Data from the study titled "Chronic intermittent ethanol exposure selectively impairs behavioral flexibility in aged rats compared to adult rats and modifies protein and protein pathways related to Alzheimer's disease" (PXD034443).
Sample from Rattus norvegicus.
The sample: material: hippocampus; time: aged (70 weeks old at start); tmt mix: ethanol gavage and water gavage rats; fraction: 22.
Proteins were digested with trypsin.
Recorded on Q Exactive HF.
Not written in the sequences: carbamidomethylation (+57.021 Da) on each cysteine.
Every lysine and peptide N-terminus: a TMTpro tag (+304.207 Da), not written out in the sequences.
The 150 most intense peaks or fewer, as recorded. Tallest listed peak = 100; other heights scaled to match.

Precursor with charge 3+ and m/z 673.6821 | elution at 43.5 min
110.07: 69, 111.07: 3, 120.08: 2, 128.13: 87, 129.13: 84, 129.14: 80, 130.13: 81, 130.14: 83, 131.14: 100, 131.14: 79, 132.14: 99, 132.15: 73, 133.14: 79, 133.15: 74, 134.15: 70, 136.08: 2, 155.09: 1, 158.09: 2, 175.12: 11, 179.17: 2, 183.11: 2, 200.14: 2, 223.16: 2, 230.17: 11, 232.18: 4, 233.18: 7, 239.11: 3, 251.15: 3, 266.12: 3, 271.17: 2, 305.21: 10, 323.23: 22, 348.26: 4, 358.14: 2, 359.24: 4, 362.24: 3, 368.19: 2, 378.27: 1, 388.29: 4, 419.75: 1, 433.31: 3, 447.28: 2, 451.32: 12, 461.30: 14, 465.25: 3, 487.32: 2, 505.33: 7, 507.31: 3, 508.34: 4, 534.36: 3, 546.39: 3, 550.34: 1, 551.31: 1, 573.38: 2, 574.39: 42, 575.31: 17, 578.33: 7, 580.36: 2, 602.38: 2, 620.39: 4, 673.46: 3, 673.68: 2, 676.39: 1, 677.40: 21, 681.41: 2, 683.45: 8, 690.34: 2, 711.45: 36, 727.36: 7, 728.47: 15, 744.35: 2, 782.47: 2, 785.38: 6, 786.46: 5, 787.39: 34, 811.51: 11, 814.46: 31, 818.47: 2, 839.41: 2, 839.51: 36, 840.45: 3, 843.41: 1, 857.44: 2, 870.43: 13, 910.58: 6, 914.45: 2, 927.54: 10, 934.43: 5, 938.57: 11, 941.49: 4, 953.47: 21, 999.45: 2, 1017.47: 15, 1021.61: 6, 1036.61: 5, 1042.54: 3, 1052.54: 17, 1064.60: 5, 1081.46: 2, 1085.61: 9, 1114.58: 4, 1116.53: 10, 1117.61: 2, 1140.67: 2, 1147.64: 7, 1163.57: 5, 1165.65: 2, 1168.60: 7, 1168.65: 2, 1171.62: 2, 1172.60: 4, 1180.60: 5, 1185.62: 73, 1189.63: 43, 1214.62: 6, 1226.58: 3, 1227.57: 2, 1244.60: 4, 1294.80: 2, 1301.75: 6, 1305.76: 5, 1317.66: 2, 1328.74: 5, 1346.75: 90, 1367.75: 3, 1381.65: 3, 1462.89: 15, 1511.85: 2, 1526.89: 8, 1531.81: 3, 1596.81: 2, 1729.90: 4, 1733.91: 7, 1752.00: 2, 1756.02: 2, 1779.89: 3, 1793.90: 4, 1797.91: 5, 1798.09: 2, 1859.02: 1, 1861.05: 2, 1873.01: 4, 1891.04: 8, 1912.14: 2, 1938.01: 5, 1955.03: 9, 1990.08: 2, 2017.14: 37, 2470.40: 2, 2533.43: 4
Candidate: GVLHQVM(+15.99)M(+15.99)PDSEALR (99%)
Calculated monoisotopic mass: 2018.0250 Da
Explained intensity: 66%
Backbone bonds with an ion: 12 of 14
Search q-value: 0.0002
Observed mass: 2018.024 Da
Stretches of unproven order: S11-E12, A13-L14
Annotation: 131.14 reporter, 132.14 reporter, 128.13 reporter, 129.13 reporter, 130.14 reporter, 130.13 reporter, 129.14 reporter, 131.14 reporter, 133.14 reporter, 133.15 reporter, 132.15 reporter, 134.15 reporter, 110.07 Imm-H, 574.39 b3, 839.51 b5, 711.45 b4, 787.39 y7, 575.31 y5, 1017.47 y9-CH4SO, 461.30 b2, 870.43 y8-CH4SO, 938.57 b6, 175.12 y1, 811.51 a5, 305.21 whole tag, 1116.53 y10-CH4SO, 1085.61 b7, 683.45 a4, 910.58 a6, 1021.61 b7-CH4SO, 1214.62 b8-H2O, 934.43 y8, 359.24 y3, 1244.60 y11-CH4SO, 1381.65 y12-CH4SO, 433.31 a2, 546.39 a3, 362.24 b1, 111.07 Imm-H iso1, 690.34 y6, 1168.65 b8-CH4SO, 271.17 y2-NH3, 1081.46 y9, 673.68 precursor³⁺, 158.09 y1-NH3, 914.45 b14-NH3²⁺, 1596.81 b12-CH4SO